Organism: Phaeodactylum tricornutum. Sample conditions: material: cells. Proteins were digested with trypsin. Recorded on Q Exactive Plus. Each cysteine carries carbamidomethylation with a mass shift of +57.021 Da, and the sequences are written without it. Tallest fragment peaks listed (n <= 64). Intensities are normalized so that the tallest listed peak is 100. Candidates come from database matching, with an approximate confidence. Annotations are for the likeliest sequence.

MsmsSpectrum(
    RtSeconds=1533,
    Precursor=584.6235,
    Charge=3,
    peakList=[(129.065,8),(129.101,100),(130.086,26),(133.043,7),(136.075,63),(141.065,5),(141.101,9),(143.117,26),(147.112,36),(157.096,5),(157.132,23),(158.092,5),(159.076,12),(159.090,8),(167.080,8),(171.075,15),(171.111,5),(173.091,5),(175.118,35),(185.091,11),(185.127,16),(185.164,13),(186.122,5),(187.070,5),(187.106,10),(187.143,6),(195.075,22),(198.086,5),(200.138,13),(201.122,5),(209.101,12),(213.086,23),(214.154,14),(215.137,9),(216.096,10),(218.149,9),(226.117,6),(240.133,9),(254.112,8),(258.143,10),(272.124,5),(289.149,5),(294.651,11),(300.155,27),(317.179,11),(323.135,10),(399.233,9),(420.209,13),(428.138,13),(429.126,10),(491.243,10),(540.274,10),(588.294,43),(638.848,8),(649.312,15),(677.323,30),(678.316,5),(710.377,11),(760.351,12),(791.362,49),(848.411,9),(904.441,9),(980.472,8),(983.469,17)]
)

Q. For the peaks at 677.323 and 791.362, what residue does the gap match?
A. Observed difference: 114.039. Matching residue: asparagine (N). Residue mass: 114.043.

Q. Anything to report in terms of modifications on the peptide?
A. No modifications to list.

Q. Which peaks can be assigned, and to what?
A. 129.10 -> y(1)-H2O, 130.09 -> y(1)-NH3, 136.08 -> imm(Y), 147.11 -> y(1), 173.09 -> y(3)-H2O^2, 399.23 -> b(3), 420.21 -> y(4), 649.31 -> y(6), 677.32 -> b(5), 760.35 -> y(7)-NH3, 791.36 -> b(6), 848.41 -> y(8), 904.44 -> b(7)

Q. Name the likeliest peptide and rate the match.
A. RIEYDNLAQTQGTDK
Est. probability: 99%